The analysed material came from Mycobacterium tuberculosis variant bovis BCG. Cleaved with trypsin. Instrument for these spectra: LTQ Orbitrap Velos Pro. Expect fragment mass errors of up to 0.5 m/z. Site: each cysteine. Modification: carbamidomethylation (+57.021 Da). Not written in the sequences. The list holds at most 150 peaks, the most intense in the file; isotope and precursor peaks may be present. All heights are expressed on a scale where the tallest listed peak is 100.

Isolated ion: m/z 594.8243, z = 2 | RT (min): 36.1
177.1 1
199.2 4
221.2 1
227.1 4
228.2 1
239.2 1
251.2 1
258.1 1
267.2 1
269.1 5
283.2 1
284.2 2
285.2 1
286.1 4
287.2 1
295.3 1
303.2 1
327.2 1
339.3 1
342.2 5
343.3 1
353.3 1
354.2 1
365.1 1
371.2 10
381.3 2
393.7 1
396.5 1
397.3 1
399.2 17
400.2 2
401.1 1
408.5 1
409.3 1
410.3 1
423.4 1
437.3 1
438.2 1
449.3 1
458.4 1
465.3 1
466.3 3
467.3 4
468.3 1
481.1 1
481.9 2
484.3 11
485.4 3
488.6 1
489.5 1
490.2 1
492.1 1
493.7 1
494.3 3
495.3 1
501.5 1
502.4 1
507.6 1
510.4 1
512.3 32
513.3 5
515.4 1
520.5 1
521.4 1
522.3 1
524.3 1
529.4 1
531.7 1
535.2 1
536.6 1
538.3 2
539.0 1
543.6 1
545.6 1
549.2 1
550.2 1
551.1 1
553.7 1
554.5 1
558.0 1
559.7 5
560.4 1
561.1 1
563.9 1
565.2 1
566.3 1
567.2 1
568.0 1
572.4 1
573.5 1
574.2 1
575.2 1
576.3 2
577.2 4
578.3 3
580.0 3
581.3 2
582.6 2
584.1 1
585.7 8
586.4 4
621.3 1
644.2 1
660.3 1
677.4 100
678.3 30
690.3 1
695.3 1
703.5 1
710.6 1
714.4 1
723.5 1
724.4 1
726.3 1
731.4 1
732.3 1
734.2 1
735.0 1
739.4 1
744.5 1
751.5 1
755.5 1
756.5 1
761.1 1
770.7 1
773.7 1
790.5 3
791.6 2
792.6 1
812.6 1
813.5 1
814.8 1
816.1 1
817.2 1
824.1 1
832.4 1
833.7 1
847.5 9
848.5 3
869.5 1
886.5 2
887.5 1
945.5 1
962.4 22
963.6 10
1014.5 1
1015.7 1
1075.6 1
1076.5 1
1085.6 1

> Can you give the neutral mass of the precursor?
That works out to 1187.634 Da: (m/z − 1.00728) × 2.

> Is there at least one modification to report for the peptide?
No modification to report.

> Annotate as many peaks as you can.
677.4  y5
512.3  b5
678.3  y5 iso1
962.4  y8
399.2  b4
484.3  a5
963.6  y8 iso1
371.2  a4
847.5  y7
585.7  parent-H2O²⁺
513.3  b5 iso1
342.2  b3
286.1  y2-NH3
227.1  b2
199.2  a2
494.3  b5-H2O
790.5  y6
848.5  y7 iso1
466.3  y3
381.3  b4-H2O
400.2  b4 iso1
791.6  y6 iso1
495.3  b5-H2O iso1

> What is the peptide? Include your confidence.
LLDGLPNYQR
Estimated confidence: 0.99

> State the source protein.
Bacterioferritin BfrA (bfr, P9WPQ9), residues 64 to 73.

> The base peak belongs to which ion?
The ion y5 accounts for m/z 677.4: the last 5 residues (PNYQR), charge 1+.

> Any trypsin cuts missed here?
Count: 0.

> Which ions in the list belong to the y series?
y3, y5, y6, y7 and y8.